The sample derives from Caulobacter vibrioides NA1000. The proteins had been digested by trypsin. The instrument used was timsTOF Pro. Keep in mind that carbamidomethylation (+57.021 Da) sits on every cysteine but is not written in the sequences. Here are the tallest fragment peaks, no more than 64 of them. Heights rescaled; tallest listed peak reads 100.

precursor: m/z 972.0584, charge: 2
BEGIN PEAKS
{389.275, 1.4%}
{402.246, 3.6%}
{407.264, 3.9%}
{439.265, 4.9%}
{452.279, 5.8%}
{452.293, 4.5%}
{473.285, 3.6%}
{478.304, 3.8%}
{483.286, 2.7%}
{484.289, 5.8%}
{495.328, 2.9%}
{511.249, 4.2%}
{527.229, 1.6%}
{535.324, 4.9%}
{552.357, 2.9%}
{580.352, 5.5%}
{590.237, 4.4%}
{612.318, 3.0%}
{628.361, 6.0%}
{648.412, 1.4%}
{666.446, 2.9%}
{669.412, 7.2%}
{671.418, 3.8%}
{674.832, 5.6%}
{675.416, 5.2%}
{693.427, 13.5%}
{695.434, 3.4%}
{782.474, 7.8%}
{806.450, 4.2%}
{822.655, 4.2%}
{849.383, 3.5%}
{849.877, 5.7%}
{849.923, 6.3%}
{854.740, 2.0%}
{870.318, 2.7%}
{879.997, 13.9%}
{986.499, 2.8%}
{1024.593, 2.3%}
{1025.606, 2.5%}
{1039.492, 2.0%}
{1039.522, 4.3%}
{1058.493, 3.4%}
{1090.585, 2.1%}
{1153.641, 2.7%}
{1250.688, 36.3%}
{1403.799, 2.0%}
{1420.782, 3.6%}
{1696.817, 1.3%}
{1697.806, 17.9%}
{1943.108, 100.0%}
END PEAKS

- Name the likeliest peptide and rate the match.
  ALGPLAGLPEGGGALPVAGVAR
Confidence in the match: very high, 99%

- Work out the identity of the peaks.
  y4 = 402.246, b5 = 452.293, y5 = 473.285, y11++ = 484.289, b7 = 580.352, y7 = 669.412, b8-H2O = 675.416, b8 = 693.427, y8 = 782.474, y20++ = 879.997, y12 = 1024.593, b13 = 1090.585, y13 = 1153.641, y14 = 1250.688, y16 = 1420.782, parent = 1943.108

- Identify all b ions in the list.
  b5, b7, b8 and b13.